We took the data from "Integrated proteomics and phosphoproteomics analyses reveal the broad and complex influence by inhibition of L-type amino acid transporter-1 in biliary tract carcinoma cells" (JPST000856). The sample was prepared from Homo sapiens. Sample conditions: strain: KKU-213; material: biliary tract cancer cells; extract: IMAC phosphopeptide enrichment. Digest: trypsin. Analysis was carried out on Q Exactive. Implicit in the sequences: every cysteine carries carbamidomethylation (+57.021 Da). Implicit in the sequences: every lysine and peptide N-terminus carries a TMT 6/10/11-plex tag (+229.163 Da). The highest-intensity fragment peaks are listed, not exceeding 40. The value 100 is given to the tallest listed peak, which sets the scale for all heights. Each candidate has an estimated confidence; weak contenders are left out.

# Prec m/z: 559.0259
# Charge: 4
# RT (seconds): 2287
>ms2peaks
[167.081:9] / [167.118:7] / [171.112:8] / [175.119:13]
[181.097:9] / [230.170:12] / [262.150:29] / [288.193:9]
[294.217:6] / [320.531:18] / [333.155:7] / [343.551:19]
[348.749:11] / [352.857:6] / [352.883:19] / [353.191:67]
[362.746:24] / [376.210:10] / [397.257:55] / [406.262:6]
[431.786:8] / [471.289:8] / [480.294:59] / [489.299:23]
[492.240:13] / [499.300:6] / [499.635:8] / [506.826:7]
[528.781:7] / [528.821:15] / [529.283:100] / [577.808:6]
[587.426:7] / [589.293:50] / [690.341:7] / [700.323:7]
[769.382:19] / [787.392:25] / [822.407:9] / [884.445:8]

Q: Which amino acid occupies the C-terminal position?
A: R, arginine.

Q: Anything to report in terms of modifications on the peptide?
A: Yes. Modification entry: phosphorylation on S3 and phosphorylation on S5.

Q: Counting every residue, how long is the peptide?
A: Number of residues: 15.

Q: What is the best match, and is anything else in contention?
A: KHS(ph)PS(ph)PPPPTPTESR
Match confidence: 99%

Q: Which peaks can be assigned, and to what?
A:
- y1, 175.119
- intact tag, 230.170
- y2, 262.150
- b1^2, 294.217
- b2^2, 362.746
- b3-98^2, 397.257
- y4, 492.240
- b5-98^2, 529.283
- b6-98^2, 577.808
- b1, 587.426
- y5, 589.293
- y6, 690.341
- y7-18, 769.382
- y7, 787.392
- y8, 884.445

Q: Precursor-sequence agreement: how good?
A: Taking 559.0260 as the calculated m/z, the error equals -0.1 ppm.

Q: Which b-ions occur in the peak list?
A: b1 and b2.